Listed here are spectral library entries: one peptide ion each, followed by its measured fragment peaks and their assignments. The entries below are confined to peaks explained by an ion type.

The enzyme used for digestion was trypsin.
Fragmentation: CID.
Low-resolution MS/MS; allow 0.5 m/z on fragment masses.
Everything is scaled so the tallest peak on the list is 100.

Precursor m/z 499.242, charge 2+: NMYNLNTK
[218.01,13] <a2>, [246.06,14] <b2>, [362.22,4] <y3>, [409.17,9] <b3>, [442.32,7] <y7^2+>, [475.35,5] <y4>
[490.43,33] <precursor-H2O^2+>, [589.37,18] <y5>, [636.34,3] <b5>, [735.41,2] <y6-NH3>, [750.38,2] <b6>, [752.40,100] <y6>
[753.35,10] <y6 isotope>
Chance of being right: 99%